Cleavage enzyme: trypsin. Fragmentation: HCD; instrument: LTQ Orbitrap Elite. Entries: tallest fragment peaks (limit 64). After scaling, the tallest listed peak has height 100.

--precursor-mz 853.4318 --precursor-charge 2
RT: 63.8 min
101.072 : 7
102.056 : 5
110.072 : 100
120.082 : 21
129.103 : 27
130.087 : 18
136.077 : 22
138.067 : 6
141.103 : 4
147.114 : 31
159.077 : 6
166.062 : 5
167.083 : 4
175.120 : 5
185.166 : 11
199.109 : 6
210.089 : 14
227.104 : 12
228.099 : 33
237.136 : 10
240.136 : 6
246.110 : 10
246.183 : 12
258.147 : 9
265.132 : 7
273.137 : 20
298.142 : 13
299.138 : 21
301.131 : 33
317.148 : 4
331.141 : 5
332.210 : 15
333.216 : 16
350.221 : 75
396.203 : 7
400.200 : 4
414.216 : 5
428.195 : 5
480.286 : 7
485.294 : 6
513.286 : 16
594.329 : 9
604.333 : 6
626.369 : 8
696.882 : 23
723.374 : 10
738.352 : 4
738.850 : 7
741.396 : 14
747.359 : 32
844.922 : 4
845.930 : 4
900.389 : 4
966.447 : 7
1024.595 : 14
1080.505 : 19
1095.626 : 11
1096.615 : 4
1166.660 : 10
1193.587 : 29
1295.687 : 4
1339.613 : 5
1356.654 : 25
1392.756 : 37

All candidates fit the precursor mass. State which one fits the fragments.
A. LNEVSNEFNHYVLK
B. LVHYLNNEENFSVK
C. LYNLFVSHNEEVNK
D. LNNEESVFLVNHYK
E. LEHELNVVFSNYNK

Choice B (LVHYLNNEENFSVK). Matched b and y ion counts: 1 for A, 13 for B, 1 for C, 1 for D and 1 for E.

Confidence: very strong
Assignments: Imm-H (110.072) | b3 (350.221) | int. HY (301.131) | y12²⁺ (747.359) | y1 (147.114) | y10 (1193.587) | y1-H2O (129.103) | y11 (1356.654) | Imm-Y (136.077) | Imm-F (120.082) | int. HY-CO (273.137) | y9 (1080.505) | y1-NH3 (130.087) | b4 (513.286) | y3 (333.216) | b3-H2O (332.210) | y2 (246.183) | a2 (185.166) | int. VH (237.136) | y6 (723.374) | y5 (594.329) | b5 (626.369) | y4 (480.286) | y12-NH3²⁺ (738.850) | a4 (485.294) | int. HYL (414.216) | Imm-E (102.056) | precursor-NH3²⁺ (844.922) | int. VHY (400.200) | y12-H2O²⁺ (738.352)